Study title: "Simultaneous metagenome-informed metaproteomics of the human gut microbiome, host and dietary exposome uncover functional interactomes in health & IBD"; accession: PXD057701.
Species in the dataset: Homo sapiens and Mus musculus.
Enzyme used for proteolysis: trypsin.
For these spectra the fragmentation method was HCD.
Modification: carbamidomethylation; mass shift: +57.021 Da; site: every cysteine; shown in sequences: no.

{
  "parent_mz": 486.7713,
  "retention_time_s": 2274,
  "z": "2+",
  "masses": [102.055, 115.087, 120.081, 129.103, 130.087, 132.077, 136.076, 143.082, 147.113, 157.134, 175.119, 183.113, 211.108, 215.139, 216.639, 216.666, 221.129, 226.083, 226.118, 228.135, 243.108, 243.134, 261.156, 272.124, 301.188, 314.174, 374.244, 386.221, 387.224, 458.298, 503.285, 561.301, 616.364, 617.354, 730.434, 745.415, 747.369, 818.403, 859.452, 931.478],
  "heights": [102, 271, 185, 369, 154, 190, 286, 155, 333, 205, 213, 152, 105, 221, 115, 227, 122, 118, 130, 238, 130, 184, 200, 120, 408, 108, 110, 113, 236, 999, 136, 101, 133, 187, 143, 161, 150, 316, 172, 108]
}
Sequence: LNELENLK
Confidence: 95%
Mods: none
Molecular formula: C42H73N11O15
Precursor mass error: -0.7 ppm
Explained intensity: 25%
Bonds covered: 6 of 7
Measured neutral mass: 971.528 Da
Ions assigned: 102.055 = E immonium | 129.103 = y1-H2O | 130.087 = y1-NH3 | 147.113 = y1 | 211.108 = b2-NH3 | 228.135 = b2 | 374.244 = y3 | 503.285 = y4 | 616.364 = y5 | 745.415 = y6 | 859.452 = y7